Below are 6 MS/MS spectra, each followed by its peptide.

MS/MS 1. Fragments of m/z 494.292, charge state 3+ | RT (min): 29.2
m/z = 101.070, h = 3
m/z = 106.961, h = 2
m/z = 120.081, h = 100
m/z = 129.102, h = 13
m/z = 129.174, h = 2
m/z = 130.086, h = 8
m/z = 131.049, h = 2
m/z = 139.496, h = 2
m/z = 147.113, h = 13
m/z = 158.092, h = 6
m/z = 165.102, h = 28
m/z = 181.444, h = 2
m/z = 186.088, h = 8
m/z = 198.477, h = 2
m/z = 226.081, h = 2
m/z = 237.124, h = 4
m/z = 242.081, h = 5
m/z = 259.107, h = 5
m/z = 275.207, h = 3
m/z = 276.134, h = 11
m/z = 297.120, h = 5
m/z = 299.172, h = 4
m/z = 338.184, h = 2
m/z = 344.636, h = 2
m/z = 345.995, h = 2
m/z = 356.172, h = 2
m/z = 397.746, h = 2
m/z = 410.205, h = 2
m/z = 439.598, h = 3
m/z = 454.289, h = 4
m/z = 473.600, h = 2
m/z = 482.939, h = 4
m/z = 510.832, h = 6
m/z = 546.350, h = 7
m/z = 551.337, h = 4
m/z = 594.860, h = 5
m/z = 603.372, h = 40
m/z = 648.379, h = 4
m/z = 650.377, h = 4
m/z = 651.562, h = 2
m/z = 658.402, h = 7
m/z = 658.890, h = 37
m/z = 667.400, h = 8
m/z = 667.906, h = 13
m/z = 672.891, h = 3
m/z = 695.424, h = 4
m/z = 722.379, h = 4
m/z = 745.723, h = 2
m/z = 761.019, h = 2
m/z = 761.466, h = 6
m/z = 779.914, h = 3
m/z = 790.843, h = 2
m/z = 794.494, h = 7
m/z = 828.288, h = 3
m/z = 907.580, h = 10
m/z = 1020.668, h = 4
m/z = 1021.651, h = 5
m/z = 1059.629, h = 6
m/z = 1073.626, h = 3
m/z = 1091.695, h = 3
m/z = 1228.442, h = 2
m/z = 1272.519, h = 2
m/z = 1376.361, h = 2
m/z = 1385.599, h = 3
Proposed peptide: FQNALLVRYTKK - 99%
Cleavages seen: 9 of 11
From protein: Albumin (ALB, P02768)
Identified fragments: 120.081 (Imm-F), 603.372 (y10^2+), 147.113 (y1), 129.102 (y1-18), 667.906 (y11^2+ 13C), 276.134 (b2), 907.580 (y7), 667.400 (y11^2+), 186.088 (NA internal), 130.086 (y1-17), 794.494 (y6), 546.350 (y9^2+), 658.402 (y11-18^2+), 510.832 (y8^2+), 158.092 (NA-28 internal), 594.860 (y10-17^2+), 259.107 (b2-17), 454.289 (y7^2+), 1020.668 (y8), 695.424 (y5), 299.172 (NAL internal), 275.207 (y2), 101.070 (Imm-Q), 1091.695 (y9), 397.746 (y6^2+)

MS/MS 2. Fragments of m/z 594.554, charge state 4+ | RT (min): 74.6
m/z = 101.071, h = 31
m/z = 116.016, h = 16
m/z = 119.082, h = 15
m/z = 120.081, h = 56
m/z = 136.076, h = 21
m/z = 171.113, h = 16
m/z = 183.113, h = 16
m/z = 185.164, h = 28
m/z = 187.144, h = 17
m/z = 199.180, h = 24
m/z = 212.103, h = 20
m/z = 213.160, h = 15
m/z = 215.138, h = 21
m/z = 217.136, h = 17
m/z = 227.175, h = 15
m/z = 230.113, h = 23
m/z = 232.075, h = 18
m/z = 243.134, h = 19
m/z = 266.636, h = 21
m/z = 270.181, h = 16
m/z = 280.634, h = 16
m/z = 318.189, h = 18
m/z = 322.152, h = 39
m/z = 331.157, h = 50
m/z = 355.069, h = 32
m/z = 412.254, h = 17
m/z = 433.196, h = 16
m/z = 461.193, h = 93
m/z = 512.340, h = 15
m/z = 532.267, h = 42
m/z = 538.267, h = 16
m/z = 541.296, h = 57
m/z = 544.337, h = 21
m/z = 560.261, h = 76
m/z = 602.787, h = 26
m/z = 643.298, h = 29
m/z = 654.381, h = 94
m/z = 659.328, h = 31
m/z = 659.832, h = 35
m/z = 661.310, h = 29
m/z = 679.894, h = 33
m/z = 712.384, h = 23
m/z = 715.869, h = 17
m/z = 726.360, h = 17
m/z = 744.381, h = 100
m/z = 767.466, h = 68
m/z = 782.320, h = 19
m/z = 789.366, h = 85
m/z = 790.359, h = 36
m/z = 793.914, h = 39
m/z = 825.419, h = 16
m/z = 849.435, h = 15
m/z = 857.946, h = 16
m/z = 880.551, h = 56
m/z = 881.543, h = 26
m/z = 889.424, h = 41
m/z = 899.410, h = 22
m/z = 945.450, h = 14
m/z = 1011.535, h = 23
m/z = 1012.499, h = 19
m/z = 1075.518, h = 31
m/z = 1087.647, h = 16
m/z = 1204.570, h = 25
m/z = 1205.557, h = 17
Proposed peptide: RGSC[Carbamidomethyl]VTQVGLLESVYEM[Oxidation]FRK - 99%
Cleavages seen: 11 of 19
From protein: DNA-dependent protein kinase catalytic subunit (PRKDC, P78527)
Identified fragments: 744.381 (y12^2+), 461.193 (b4), 789.366 (b7), 560.261 (b5), 120.081 (Imm-F), 331.157 (b6^2+), 532.267 (a5), 889.424 (y6), 322.152 (b6-18^2+), 793.914 (y13^2+), 659.832 (y10^2+ 13C), 101.071 (Imm-Q), 1075.518 (y8), 659.328 (y10^2+), 661.310 (b6), 643.298 (b6-18), 602.787 (y9^2+), 1204.570 (y9), 199.180 (LL-28 internal), 712.384 (y12-64^2+), 230.113 (TQ internal), 215.138 (LE-28 internal), 136.076 (Imm-Y), 212.103 (TQ-18 internal), 243.134 (LE internal), 726.360 (y5), 715.869 (y11^2+), 433.196 (a4), 538.267 (y8^2+), 270.181 (VGL internal), 825.419 (b15^2+), 280.634 (b5^2+), 171.113 (GL internal), 857.946 (y14^2+), 849.435 (y14-17^2+), 227.175 (LL internal), 945.450 (b9)

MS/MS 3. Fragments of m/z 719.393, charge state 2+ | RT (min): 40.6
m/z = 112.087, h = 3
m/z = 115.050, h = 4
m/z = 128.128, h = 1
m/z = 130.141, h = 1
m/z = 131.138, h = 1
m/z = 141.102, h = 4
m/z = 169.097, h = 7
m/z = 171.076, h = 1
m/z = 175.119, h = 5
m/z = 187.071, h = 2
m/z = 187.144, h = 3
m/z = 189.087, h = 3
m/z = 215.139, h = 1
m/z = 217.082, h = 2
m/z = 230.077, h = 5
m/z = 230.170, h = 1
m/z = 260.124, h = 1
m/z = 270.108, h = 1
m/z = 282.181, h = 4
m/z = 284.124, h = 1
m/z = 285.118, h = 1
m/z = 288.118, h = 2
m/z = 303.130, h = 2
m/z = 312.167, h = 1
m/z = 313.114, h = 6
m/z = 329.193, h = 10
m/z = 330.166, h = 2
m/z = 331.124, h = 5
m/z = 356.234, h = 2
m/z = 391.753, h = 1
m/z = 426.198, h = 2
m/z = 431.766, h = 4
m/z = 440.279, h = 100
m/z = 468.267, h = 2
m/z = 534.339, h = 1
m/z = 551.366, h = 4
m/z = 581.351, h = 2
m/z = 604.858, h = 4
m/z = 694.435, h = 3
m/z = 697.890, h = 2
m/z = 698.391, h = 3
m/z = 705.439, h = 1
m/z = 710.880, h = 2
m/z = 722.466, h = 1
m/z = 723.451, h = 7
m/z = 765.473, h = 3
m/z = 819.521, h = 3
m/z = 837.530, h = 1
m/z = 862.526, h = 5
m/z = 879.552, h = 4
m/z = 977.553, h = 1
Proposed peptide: [Carbamyl]-ADTLDPALLRPGR - 99%
Cleavages seen: 8 of 12
From protein: 26S proteasome regulatory subunit 6B (PSMC4, P43686)
Identified fragments: 440.279 (y8^2+), 329.193 (y3), 169.097 (PA internal), 313.114 (b3-18), 175.119 (y1), 230.077 (b2), 331.124 (b3), 862.526 (y8-17), 141.102 (PA-28 internal), 879.552 (y8), 115.050 (b1), 604.858 (y11^2+), 431.766 (y8-17^2+), 282.181 (PAL internal), 551.366 (PALLR internal), 189.087 (DT-28 internal), 694.435 (y6-17), 187.144 (TL-28 internal), 112.087 (Imm-R-17), 765.473 (y7-17), 581.351 (y5-17), 303.130 (a3), 710.880 (precursor-17^2+), 468.267 (y4-17), 330.166 (DTL internal), 356.234 (y6^2+), 217.082 (DT internal), 426.198 (b4-18), 312.167 (y3-17), 977.553 (y9-17), 391.753 (y7^2+), 215.139 (TL internal), 284.124 (DPA internal)

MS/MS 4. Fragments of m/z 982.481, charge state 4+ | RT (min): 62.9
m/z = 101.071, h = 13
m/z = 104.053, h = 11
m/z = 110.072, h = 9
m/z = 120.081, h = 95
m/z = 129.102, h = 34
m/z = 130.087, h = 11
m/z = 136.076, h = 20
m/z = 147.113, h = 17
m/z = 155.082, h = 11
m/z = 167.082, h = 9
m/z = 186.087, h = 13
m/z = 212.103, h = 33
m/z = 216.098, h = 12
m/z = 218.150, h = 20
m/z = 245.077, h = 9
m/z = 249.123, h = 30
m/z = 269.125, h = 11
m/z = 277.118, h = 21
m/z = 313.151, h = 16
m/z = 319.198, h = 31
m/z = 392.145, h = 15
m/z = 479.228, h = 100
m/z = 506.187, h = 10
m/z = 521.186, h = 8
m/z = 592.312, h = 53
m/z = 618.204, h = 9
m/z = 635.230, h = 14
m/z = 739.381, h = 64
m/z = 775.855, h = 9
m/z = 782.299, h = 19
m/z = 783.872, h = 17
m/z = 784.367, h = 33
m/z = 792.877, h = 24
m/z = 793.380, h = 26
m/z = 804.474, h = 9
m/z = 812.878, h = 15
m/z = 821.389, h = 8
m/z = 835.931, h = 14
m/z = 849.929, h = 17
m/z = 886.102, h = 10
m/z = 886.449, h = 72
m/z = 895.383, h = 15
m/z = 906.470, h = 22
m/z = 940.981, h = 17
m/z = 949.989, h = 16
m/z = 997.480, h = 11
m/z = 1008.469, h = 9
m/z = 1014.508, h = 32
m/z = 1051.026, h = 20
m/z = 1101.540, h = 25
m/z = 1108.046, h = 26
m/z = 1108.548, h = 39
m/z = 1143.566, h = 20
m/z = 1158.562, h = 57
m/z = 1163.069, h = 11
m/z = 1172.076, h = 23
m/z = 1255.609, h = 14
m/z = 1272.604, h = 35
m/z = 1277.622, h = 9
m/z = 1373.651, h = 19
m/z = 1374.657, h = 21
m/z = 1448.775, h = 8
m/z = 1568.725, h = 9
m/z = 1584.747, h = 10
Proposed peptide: FEDENFILKHTGPGILSMANAGPNTNGSQFFIC[Carbamidomethyl]TAK - 99%
Cleavages seen: 28 of 35
From protein: Peptidyl-prolyl cis-trans isomerase A (PPIA, P62937)
Identified fragments: 479.228 (y4), 120.081 (Imm-F), 886.449 (y7), 739.381 (y6), 1158.562 (y10), 592.312 (y5), 1108.548 (b20^2+ 13C), 1272.604 (y11), 129.102 (y1-18), 212.103 (PN internal), 1014.508 (y8), 319.198 (y3), 249.123 (a2), 793.380 (b14^2+), 1108.046 (b20^2+), 1101.540 (y9), 792.877 (y14^2+), 1172.076 (b22^2+), 906.470 (b16^2+), 277.118 (b2), 1374.657 (b11), 1143.566 (b21^2+), 218.150 (y2), 1051.026 (b19^2+), 782.299 (b6), 1373.651 (y12), 147.113 (y1), 940.981 (b17-18^2+), 783.872 (y14-18^2+), 849.929 (b15^2+), 949.989 (b17^2+), 313.151 (PNT internal), 392.145 (b3), 895.383 (b7), 812.878 (y15-17^2+), 635.230 (b5), 1255.609 (b10-18), 186.087 (AN internal), 101.071 (Imm-Q), 216.098 (NT internal), 269.125 (GPN internal), 104.053 (Imm-M), 155.082 (GP internal), 130.087 (y1-17), 1163.069 (b22-18^2+), 997.480 (y8-17), 1584.747 (y14), 506.187 (DENF internal), 110.072 (Imm-H), 245.077 (ED internal), 1277.622 (b24^2+), 618.204 (b5-17), 1008.469 (b8), 1568.725 (b14-17), 821.389 (y15^2+), 521.186 (b4)

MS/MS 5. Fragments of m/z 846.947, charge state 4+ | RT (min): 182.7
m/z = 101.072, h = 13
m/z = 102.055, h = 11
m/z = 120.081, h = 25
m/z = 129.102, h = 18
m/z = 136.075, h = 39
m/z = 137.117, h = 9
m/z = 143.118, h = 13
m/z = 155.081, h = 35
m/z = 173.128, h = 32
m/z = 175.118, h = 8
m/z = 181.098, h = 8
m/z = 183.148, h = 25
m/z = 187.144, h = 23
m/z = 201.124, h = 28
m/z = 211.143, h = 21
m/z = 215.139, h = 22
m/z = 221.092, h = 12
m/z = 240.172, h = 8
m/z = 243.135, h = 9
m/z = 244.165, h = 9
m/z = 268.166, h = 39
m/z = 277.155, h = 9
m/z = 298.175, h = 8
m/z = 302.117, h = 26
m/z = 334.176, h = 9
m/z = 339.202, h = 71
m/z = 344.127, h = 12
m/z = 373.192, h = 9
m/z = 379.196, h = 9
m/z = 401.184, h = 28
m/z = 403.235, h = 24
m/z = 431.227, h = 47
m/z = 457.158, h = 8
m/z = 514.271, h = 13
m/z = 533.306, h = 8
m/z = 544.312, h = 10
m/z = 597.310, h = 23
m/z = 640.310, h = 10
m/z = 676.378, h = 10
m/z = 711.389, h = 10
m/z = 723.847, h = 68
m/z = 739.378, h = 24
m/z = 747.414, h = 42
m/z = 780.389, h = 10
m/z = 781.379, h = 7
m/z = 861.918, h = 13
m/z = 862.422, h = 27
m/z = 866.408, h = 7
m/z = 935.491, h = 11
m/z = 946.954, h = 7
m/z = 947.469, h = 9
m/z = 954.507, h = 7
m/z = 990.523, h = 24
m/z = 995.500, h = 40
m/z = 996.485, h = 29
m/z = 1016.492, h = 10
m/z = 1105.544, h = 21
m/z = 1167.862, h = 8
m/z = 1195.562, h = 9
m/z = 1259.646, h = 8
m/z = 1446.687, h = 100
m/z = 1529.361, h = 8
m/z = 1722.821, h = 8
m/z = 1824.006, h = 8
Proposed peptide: SLPLQPGM[Oxidation]VITIEPGIYIPEDDKDAPEKFR - 90%
Cleavages seen: 12 of 29
From protein: Xaa-Pro aminopeptidase 3 (XPNPEP3, Q9NQH7)
Identified fragments: 1446.687 (y12), 339.202 (PLQ internal), 723.847 (y12^2+), 431.227 (PGIY internal), 747.414 (y6), 995.500 (y17^2+), 136.075 (Imm-Y), 268.166 (PGI internal), 173.128 (a2), 201.124 (b2), 401.184 (PGM[Oxidation]V internal), 302.117 (PGM[Oxidation] internal), 120.081 (Imm-F), 990.523 (y8), 1105.544 (y9), 514.271 (PGM[Oxidation]VI internal), 101.072 (Imm-Q), 861.918 (y14^2+), 102.055 (Imm-E), 640.310 (PLQPGM[Oxidation] internal), 544.312 (PGIYI internal), 676.378 (y5), 780.389 (y13^2+), 334.176 (GIY internal), 175.118 (y1), 457.158 (PEDD internal), 1722.821 (y14), 298.175 (b3), 946.954 (y16^2+)

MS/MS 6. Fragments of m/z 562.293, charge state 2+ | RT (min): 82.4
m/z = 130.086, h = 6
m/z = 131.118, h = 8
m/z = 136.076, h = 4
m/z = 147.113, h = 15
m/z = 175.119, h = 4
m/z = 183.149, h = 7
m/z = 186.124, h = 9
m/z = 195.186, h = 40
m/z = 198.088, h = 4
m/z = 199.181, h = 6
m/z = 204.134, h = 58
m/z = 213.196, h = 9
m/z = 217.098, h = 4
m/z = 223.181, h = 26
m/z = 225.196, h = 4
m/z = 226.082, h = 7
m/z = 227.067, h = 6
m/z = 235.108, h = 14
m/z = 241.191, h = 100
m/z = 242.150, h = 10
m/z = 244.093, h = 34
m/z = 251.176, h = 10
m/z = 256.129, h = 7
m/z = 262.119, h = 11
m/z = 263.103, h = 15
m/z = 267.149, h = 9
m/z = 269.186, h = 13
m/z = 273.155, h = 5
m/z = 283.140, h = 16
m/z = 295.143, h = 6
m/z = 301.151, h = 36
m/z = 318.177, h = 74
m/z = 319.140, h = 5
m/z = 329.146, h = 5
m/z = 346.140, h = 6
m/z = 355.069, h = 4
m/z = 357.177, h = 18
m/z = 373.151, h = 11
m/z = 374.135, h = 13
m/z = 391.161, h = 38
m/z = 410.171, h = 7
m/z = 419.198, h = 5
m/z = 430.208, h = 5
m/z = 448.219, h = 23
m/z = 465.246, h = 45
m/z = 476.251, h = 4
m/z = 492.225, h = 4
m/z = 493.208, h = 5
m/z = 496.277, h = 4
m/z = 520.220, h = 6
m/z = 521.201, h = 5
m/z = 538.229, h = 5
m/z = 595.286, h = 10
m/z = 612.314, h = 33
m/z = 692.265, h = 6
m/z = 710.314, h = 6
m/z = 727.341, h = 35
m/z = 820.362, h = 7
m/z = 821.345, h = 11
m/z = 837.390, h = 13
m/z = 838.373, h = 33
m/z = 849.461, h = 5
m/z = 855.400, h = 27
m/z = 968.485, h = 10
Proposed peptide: [Acetyl]-LLQDFFNGK - 99%
Cleavages seen: 8 of 8
Identified fragments: 241.191 (a2), 318.177 (y3), 204.134 (y2), 465.246 (y4), 391.161 (QDF internal), 301.151 (y3-17), 727.341 (y6), 244.093 (QD internal), 838.373 (y7-17), 612.314 (y5), 855.400 (y7), 448.219 (y4-17), 357.177 (LQD internal), 263.103 (DF internal), 147.113 (y1), 235.108 (DF-28 internal), 837.390 (y7-18), 269.186 (b2), 262.119 (FN internal), 968.485 (y8), 242.150 (LQ internal), 595.286 (y5-17), 251.176 (b2-18), 267.149 (FF-28 internal), 186.124 (y2-18), 410.171 (DFF internal), 130.086 (y1-17), 295.143 (FF internal), 710.314 (y6-17), 419.198 (y7-18^2+), 319.140 (FNG internal), 538.229 (QDFF internal)

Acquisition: organism=Homo sapiens. Protease used: trypsin. Dissociation method: HCD.